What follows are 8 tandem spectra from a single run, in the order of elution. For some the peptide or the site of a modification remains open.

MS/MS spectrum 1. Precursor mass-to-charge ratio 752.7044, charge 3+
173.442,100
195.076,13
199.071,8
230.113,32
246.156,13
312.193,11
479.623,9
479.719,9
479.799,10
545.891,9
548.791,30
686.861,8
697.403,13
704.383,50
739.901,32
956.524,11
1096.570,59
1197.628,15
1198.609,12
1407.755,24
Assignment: TQESC[+58.0055]GIAPLTPSQSPKPEAR with an M+1 precursor (prob. 90%)
Labelled peaks: 246.156: y2, 697.403: y6, 1096.570: y10, 548.791: y10^2, 1197.628: y11, 1407.755: y13, 704.383: y13^2, 739.901: y14^2, 230.113: b2, 312.193: internal-PLT

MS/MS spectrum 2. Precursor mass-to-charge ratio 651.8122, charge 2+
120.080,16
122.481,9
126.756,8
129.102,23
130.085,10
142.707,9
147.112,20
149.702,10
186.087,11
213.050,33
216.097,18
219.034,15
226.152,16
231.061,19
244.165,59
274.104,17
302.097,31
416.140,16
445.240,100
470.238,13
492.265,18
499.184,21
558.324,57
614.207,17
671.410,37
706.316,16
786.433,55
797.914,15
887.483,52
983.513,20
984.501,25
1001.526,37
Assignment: (+27.99)-SDANTDLIGGSPK (prob. 85%)
Chemical formula: C53H87N15O23
Theoretical neutral mass: 1301.6099 Da
Matched intensity: 82%
Cleavages seen: 9 of 12
Labelled peaks: 147.112: y1, 244.165: y2, 445.240: y5, 558.324: y6, 671.410: y7, 786.433: y8, 887.483: y9, 1001.526: y10, 231.061: b2, 302.097: b3, 416.140: b4, 129.102: y1-H2O, 130.085: y1-NH3, 983.513: y10-H2O, 984.501: y10-NH3, 492.265: y10-H2O^2, 213.050: b2-H2O, 614.207: b6-H2O, 274.104: a3, 186.087: internal-AN, 216.097: internal-NT

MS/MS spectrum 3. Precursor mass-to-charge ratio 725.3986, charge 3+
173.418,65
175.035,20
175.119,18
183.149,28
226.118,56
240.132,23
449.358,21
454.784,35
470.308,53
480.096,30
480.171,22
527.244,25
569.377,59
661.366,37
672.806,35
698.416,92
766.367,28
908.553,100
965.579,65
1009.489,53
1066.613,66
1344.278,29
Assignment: EKPQTEAPQVTGPIEVPVVR (prob. 90%)
Chemical formula: C96H160N26O31
Theoretical neutral mass: 2173.1743 Da
Matched intensity: 70%
Cleavages seen: 8 of 19
Specificity: one end was not made by the enzyme
Labelled peaks: 175.119: y1, 470.308: y4, 569.377: y5, 698.416: y6, 908.553: y8, 454.784: y8^2, 965.579: y9, 1066.613: y10, 1009.489: b9, 240.132: b2-H2O, 766.367: b7-H2O, 226.118: internal-PQ, 527.244: internal-PQTEA

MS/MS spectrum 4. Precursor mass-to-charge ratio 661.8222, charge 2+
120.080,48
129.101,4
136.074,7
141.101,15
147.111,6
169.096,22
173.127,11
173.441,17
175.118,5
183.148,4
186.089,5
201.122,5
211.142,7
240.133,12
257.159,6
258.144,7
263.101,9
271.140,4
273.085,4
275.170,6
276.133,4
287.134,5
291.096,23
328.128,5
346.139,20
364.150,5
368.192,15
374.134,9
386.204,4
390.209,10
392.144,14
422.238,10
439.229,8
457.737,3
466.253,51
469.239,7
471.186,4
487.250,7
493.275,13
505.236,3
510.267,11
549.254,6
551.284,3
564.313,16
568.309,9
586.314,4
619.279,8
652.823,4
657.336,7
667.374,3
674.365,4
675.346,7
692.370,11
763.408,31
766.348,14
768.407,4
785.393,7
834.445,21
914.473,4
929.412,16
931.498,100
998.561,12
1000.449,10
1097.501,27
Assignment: (+27.99)-DFTPAAQAAFQK (prob. 85%)
Chemical formula: C60H87N15O19
Theoretical neutral mass: 1321.6303 Da
Matched intensity: 66%
Cleavages seen: 10 of 11
Labelled peaks: 147.111: y1, 275.170: y2, 422.238: y3, 493.275: y4, 564.313: y5, 692.370: y6, 763.408: y7, 834.445: y8, 931.498: y9, 466.253: y9^2, 291.096: b2, 392.144: b3, 129.101: y1-H2O, 257.159: y2-H2O, 258.144: y2-NH3, 675.346: y6-NH3, 914.473: y9-NH3, 457.737: y9-NH3^2, 273.085: b2-H2O, 374.134: b3-H2O, 471.186: b4-H2O, 263.101: a2, 364.150: a3, 141.101: internal-PA-CO, 169.096: internal-PA, 240.133: internal-PAA, 271.140: internal-AAQ, 276.133: internal-FQ, 368.192: internal-PAAQ, 439.229: internal-PAAQA, 510.267: internal-PAAQAA, 120.080: Imm-F

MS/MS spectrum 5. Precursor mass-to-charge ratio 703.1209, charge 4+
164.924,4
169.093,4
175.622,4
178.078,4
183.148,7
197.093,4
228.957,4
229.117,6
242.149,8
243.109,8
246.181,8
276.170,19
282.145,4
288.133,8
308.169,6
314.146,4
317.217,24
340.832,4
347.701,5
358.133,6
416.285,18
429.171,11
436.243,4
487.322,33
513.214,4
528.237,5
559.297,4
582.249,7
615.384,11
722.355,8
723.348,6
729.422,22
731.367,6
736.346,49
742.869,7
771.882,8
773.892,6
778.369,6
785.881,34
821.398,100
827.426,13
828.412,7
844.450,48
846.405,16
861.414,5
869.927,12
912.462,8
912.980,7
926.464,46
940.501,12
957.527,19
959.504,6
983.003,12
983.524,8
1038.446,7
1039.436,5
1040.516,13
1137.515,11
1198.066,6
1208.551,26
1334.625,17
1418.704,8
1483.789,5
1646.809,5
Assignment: ASFKPAEDLC[+58.0055]TLHVAPILDNQAVAVK with an M+1 precursor (prob. 90%)
Labelled peaks: 246.181: y2, 317.217: y3, 416.285: y4, 487.322: y5, 615.384: y6, 729.422: y7, 844.450: y8, 957.527: y9, 731.367: b7, 1334.625: b12, 736.346: b13^2, 785.881: b14^2, 821.398: b15^2, 869.927: b16^2, 926.464: b17^2, 983.003: b18^2, 1040.516: b19^2, 827.426: y8-NH3, 940.501: y9-NH3, 288.133: b3-H2O, 861.414: b16-NH3^2, 229.117: internal-DL, 242.149: internal-AVA, 243.109: internal-NQ, 276.170: internal-FK, 308.169: internal-HVA, 314.146: internal-NQA, 358.133: internal-DNQ, 429.171: internal-DNQA, 513.214: internal-C[+58.0055]TLH

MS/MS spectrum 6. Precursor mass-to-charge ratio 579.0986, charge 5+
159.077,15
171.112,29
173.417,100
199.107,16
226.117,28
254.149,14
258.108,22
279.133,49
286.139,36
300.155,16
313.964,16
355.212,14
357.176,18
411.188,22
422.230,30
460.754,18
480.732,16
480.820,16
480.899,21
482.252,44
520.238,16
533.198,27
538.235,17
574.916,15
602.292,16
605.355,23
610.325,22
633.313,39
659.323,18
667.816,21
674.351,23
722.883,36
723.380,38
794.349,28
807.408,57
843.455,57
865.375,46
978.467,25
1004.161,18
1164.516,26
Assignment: VADALANAAGHLDDLPGALS(+27.99)ALSDLHAHK (prob. 35%)
Labelled peaks: 355.212: y3, 605.355: y5, 807.408: y7, 460.754: y8^2, 610.325: y11^2, 674.351: y13^2, 722.883: y14^2, 482.252: y14^3, 171.112: b2, 286.139: b3, 357.176: b4, 667.816: b14^2, 226.117: internal-PGA, 258.108: internal-ADA, 300.155: internal-DAL, 723.380: y14^2 13C

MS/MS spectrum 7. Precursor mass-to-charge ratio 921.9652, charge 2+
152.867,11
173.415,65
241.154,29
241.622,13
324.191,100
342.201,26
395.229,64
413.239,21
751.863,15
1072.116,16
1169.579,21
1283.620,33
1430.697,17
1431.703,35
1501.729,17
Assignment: (+27.99)-VITAFNDDLNHLDSLK (prob. 40%)
Labelled peaks: 1169.579: y10, 1283.620: y11, 1430.697: y12, 1501.729: y13, 241.154: b2, 342.201: b3, 413.239: b4, 324.191: b3-H2O, 395.229: b4-H2O

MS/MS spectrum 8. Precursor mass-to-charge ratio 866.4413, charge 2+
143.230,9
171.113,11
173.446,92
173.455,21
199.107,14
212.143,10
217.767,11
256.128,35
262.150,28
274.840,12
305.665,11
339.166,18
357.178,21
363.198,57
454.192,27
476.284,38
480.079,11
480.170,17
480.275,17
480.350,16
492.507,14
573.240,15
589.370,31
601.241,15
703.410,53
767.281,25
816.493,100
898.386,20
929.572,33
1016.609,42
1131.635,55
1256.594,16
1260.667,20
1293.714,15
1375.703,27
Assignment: (+27.99)-GLGTDEDSILNLLTSR (prob. 85%)
Chemical formula: C72H122N20O29
Theoretical neutral mass: 1730.8687 Da
Matched intensity: 69%
Cleavages seen: 13 of 15
Labelled peaks: 262.150: y2, 363.198: y3, 476.284: y4, 589.370: y5, 703.410: y6, 816.493: y7, 929.572: y8, 1016.609: y9, 1131.635: y10, 1260.667: y11, 1375.703: y12, 199.107: b2, 256.128: b3, 357.178: b4, 601.241: b6, 1256.594: b12, 339.166: b4-H2O, 454.192: b5-H2O, 898.386: b9-H2O, 171.113: a2

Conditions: The sample was prepared from Mus musculus. Sample conditions: genotype: Rab27a/b double heterozygous; time: 3 months of age. Digestion: trypsin. MS/MS acquired on Orbitrap Fusion.